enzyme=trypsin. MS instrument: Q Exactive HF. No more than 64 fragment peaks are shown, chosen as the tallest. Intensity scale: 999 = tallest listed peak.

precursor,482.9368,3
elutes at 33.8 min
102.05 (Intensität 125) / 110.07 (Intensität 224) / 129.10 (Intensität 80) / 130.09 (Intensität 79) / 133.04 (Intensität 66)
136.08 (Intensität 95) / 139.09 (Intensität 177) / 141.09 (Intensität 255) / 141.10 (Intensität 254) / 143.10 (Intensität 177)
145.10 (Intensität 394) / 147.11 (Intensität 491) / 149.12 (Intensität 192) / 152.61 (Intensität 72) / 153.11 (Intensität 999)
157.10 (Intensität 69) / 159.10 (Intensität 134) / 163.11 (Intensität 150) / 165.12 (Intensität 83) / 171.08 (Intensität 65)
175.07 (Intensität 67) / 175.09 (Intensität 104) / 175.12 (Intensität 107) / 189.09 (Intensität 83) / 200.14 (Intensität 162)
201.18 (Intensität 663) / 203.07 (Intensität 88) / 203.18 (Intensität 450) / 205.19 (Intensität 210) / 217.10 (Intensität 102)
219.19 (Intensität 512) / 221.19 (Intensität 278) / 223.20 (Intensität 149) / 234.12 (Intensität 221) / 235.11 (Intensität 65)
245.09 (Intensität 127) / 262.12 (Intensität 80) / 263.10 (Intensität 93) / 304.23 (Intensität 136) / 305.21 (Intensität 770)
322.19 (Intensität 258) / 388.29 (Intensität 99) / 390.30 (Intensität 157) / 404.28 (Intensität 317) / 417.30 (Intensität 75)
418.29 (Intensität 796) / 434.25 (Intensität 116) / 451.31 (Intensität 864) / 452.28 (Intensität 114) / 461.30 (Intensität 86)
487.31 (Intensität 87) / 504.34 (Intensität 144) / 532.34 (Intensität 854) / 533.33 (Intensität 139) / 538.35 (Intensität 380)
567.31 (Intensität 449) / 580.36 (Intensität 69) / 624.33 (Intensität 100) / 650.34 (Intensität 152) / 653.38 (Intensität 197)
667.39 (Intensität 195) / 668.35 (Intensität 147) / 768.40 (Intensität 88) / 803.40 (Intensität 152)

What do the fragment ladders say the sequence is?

Precursor: m/z 482.9368; charge: 3+; neutral mass: 1445.789 Da.

y-ion ladder, read starting at the C-terminus, from H2O plus a proton (19.018):
y1 451.31: +432.29 = K(+304.21)
y2 538.35: +87.04 = S
y3 653.38: +115.03 = D
y4 768.40: +115.02 = D
Going from the last y ion to the whole peptide (MH+): 678.40 = a gap, not read here

Start at 1.007 (a proton) and follow the b series from the N-terminus:
b1 418.29: +417.28 = L/I with the terminal +304.21
b2 532.34: +114.05 = N

The complement of y 768.40 lies 147.06 from b 532.34: F

We match the spectrum to (itraq8)-INFDDSK(itraq8), calculated mass 1445.798 Da. The masses do not tell L from I, so that choice is not read from the ladders.

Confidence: confident
Peak identities: 451.31 y1, 538.35 y2, 653.38 y3, 768.40 y4, 418.29 b1, 532.34 b2, 390.30 a1, 504.34 a2, 305.21 intact tag